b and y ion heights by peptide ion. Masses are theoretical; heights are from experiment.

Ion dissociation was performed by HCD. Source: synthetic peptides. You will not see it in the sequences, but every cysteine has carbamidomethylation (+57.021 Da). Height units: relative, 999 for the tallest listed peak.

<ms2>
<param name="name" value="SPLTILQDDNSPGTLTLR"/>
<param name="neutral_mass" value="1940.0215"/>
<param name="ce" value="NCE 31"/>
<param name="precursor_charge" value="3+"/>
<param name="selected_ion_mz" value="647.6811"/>
<masses>175.119 185.092 288.203 298.176 302.195 379.232 389.251 399.224 422.748 502.335 512.308 537.283 625.392 660.404 753.451 757.457 771.910 822.434 868.477 958.532 983.504 1073.559 1184.579 1188.585 1316.644</masses>
<heights>374 179 111 140 7 417 109 161 71 65 114 9 85 364 46 999 5 45 43 14 166 24 19 12 3</heights>
<ion>"y1" "b2" "y2" "b3" "y5++" "y7++" "y3" "b4" "y8++" "y4" "b5" "y10++" "b6" "y6" "b7" "y7" "y14++" "y15++" "b8" "y9" "b9" "y10" "b11" "y11" "y12"</ion>
</ms2>

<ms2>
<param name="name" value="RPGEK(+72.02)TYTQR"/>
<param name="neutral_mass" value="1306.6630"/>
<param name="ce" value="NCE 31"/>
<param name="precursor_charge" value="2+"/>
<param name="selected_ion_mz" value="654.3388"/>
<masses>175.119 254.161 303.178 311.183 320.674 371.198 404.225 440.225 452.730 503.254 567.283 567.289 576.288 640.341 668.336 741.389 868.452 904.452 997.495 1005.500 1054.516 1133.559 1151.569</masses>
<heights>999 148 90 24 26 56 91 241 21 63 89 89 222 66 78 178 193 297 39 175 122 287 536</heights>
<ion>"y1" "b2" "y2" "b3" "b5++" "b6++" "y3" "b4" "b7++" "b8++" "b9++" "y4" "y9++" "b5" "y5" "b6" "y6" "b7" "y7" "b8" "y8" "b9" "y9"</ion>
</ms2>

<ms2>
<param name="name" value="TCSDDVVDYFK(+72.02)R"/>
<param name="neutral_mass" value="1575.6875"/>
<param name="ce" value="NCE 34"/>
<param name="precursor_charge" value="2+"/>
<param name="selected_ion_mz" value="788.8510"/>
<masses>175.119 375.235 522.303 685.367 800.394 899.462 998.531 1113.557 1228.584 1315.616</masses>
<heights>424 112 135 613 573 821 303 331 324 999</heights>
<ion>"y1" "y2" "y3" "y4" "y5" "y6" "y7" "y8" "y9" "y10"</ion>
</ms2>

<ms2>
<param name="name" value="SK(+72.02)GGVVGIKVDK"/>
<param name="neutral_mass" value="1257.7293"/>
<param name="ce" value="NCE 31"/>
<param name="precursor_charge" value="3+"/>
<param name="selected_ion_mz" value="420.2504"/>
<masses>147.113 262.140 288.155 301.697 329.182 330.208 345.177 361.208 379.742 402.198 429.276 449.771 457.787 486.298 489.303 501.267 586.356 600.335 602.387 657.357 659.409 758.477 770.441 857.545 914.567 971.588</masses>
<heights>632 187 388 21 139 148 76 210 299 311 83 11 53 913 223 272 167 10 90 20 999 447 5 6 11 5</heights>
<ion>"y1" "y2" "b2" "y5++" "b7++" "y6++" "b3" "y3" "y7++" "b4" "y8++" "b9++" "y9++" "y10++" "y4" "b5" "y11++" "b6" "y5" "b7" "y6" "y7" "b8" "y8" "y9" "y10"</ion>
</ms2>

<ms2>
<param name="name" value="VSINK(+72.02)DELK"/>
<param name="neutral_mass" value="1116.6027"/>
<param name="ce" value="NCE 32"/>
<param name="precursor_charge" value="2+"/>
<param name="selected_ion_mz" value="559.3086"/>
<masses>147.113 187.108 260.197 300.192 365.193 389.239 409.716 414.235 466.258 504.266 509.774 614.351 704.383 729.378 818.425 858.420 931.509 971.504 1018.542</masses>
<heights>356 736 248 32 24 143 40 16 180 210 46 13 296 12 999 22 671 2 712</heights>
<ion>"y1" "b2" "y2" "b3" "b6++" "y3" "y6++" "b4" "y7++" "y4" "y8++" "b5" "y5" "b6" "y6" "b7" "y7" "b8" "y8"</ion>
</ms2>

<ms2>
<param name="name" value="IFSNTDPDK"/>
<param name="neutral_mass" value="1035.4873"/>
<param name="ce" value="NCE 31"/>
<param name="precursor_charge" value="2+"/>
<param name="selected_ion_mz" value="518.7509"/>
<masses>147.113 261.160 262.140 348.192 359.193 388.675 462.209 474.219 563.282 575.267 678.309 689.310 776.342 923.411</masses>
<heights>137 240 103 58 827 5 23 68 2 83 3 138 999 443</heights>
<ion>"y1" "b2" "y2" "b3" "y3" "y7++" "y8++" "y4" "b5" "y5" "b6" "y6" "y7" "y8"</ion>
</ms2>

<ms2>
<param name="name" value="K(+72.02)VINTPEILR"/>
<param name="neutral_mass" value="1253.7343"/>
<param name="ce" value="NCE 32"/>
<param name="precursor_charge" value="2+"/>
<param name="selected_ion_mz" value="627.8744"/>
<masses>175.119 288.203 300.192 314.195 364.719 401.287 413.276 527.319 530.330 627.382 628.366 728.430 842.473 955.557 967.546 1054.625</masses>
<heights>173 57 235 22 5 24 73 7 48 229 999 68 201 543 8 50</heights>
<ion>"y1" "y2" "b2" "y5++" "y6++" "y3" "b3" "b4" "y4" "y5" "b5" "y6" "y7" "y8" "b8" "y9"</ion>
</ms2>

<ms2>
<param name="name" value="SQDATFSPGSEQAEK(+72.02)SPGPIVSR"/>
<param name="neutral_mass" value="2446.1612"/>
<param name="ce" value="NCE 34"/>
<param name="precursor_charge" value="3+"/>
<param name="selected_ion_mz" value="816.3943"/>
<masses>175.119 216.098 262.151 331.125 361.219 363.219 571.356 628.378 725.430 812.462 855.936 1012.579 1141.621 1212.658 1340.717</masses>
<heights>649 246 135 126 108 136 81 196 999 585 81 274 162 140 83</heights>
<ion>"y1" "b2" "y2" "b3" "y3" "y7++" "y5" "y6" "y7" "y8" "y16++" "y9" "y10" "y11" "y12"</ion>
</ms2>

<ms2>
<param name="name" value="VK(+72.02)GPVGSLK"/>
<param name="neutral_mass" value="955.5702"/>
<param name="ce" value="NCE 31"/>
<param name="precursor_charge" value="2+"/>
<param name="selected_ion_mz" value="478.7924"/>
<masses>147.113 260.197 300.192 300.689 347.229 349.198 357.213 404.250 429.258 503.319 553.334 600.372 610.356 657.393 697.388 857.509</masses>
<heights>178 41 212 3 18 1 75 100 239 20 10 128 11 999 9 155</heights>
<ion>"y1" "y2" "b2" "y6++" "y3" "b7++" "b3" "y4" "y8++" "y5" "b5" "y6" "b6" "y7" "b7" "y8"</ion>
</ms2>

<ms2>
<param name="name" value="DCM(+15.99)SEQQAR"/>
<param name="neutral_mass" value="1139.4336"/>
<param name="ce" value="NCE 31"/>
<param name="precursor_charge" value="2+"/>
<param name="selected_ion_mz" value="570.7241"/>
<masses>175.119 246.156 374.215 423.100 502.273 631.316 718.348 865.383</masses>
<heights>301 280 355 12 387 373 999 570</heights>
<ion>"y1" "y2" "y3" "b3" "y4" "y5" "y6" "y7"</ion>
</ms2>

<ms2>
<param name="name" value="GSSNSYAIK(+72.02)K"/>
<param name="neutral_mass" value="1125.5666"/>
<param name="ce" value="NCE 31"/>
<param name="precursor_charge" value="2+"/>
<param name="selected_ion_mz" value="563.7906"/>
<masses>145.061 147.113 232.093 346.136 347.229 347.710 391.226 433.168 460.313 490.738 491.764 531.350 535.280 596.231 667.268 694.413 780.352 781.445 895.488 980.468 982.520</masses>
<heights>397 520 29 32 999 9 9 82 454 6 11 819 8 15 7 505 5 523 254 6 167</heights>
<ion>"b2" "y1" "b3" "b4" "y2" "y5++" "y6++" "b5" "y3" "b9++" "y8++" "y4" "y9++" "b6" "b7" "y5" "b8" "y6" "y7" "b9" "y8"</ion>
</ms2>

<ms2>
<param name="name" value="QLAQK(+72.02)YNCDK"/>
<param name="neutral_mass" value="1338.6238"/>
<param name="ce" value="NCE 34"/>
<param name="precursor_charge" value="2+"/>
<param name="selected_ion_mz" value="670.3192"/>
<masses>147.113 242.150 262.140 313.187 441.246 641.362 804.425 1098.488</masses>
<heights>601 793 497 999 180 36 31 36</heights>
<ion>"y1" "b2" "y2" "b3" "b4" "b5" "b6" "y8"</ion>
</ms2>